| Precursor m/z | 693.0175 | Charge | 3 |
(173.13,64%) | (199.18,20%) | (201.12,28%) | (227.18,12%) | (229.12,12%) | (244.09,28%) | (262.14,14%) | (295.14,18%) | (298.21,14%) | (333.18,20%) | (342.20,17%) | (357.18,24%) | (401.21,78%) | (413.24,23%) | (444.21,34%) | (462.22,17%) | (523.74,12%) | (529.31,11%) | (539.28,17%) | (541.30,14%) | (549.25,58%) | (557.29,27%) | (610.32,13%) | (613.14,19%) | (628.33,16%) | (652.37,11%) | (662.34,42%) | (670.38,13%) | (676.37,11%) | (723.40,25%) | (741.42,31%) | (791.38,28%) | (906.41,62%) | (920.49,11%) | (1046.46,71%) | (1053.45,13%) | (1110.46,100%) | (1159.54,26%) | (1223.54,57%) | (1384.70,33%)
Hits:
1. SLQDIIAILGM[+15.9949]DELSEADK	0.99
PTMs: oxidation on M11
Chemical formula: C88H149N21O34S
Precursor mass error: +0.5 ppm
Bonds covered: 15 of 18
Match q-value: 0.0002
Protein match: ATP synthase subunit beta (SMACR_04164, A0A8S8ZKG8)
Protein positions: 421-439
Protein's organism: Sordaria macrospora
Measured neutral mass: 2076.031 Da
Residues the ladder does not order: S1-L2, Q3-D4, D18-K19
Peak labels:
(173.13,64%) a2 | (199.18,20%) internal II-CO | (201.12,28%) b2 | (227.18,12%) internal II | (229.12,12%) internal DI | (244.09,28%) internal QD | (262.14,14%) y2 | (295.14,18%) none | (298.21,14%) internal IIA | (333.18,20%) y3 | (342.20,17%) internal DII | (357.18,24%) internal LQD | (401.21,78%) none | (413.24,23%) internal DIIA | (444.21,34%) b4 | (462.22,17%) y4 | (523.74,12%) none | (529.31,11%) none | (539.28,17%) b5-H2O | (541.30,14%) none | (549.25,58%) y5 | (557.29,27%) b5 | (610.32,13%) none | (613.14,19%) none | (628.33,16%) none | (652.37,11%) b6-H2O | (662.34,42%) y6 | (670.38,13%) b6 | (676.37,11%) none | (723.40,25%) b7-H2O | (741.42,31%) b7 | (791.38,28%) y7 | (906.41,62%) y8 | (920.49,11%) none | (1046.46,71%) y10-CH4SO | (1053.45,13%) y9 | (1110.46,100%) y10 | (1159.54,26%) y11-CH4SO | (1223.54,57%) y11 | (1384.70,33%) none

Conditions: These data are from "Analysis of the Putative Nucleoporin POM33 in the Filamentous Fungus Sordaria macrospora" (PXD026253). Taxon: Sordaria macrospora. Sample conditions: material: mycelium; medium: biomalt maize medium (BMM), liquid; time: 3 days growth; extract: anti-TagRFP-T pulldown, in-gel tryptic digest. The proteins underwent trypsin digestion. Acquisition was done on Q Exactive HF. Fragment m/z values are singly charged equivalents where a charge could be assigned, and as recorded otherwise.